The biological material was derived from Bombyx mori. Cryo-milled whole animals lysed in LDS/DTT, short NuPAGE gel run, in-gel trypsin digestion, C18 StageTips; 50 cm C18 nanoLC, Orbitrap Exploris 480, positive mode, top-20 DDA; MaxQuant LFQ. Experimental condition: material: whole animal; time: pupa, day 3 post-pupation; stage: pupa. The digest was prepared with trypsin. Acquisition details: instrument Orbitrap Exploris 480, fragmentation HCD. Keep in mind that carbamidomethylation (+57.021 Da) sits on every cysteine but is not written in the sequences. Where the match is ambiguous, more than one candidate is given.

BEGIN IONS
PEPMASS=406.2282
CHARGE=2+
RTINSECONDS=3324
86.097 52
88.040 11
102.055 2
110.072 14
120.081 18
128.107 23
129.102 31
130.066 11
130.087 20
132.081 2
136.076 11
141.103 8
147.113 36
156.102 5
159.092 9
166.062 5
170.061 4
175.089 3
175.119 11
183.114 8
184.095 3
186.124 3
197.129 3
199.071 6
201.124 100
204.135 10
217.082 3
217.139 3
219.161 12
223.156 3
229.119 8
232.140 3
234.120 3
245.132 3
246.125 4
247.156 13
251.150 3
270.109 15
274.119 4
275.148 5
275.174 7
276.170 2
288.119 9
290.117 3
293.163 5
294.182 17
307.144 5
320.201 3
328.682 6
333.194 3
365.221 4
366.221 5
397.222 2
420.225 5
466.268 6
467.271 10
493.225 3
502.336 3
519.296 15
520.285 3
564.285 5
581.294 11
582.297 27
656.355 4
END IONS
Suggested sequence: (+42.01)-IHIMAGK
Est. probability: 90%
PTMs: acetylation on the N-terminus; Formula: C36H62N10O9S; Backbone bonds with an ion: 5 of 6; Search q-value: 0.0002; Precursor neutral mass: 810.442 Da
Assigned peaks: imm. L/I (86.10), y(1) (147.11), y(1)-H2O (129.10), a(1) (128.11), y(1)-NH3 (130.09), y(5) (519.30), imm. H (110.07), y(2) (204.14), y(3) (275.17), y(6)^2+ (328.68), b(2)-H2O (275.15), b(2) (293.16), b(1) (156.10), y(6) (656.36), y(2)-H2O (186.12), parent-H2O^2+ (397.22)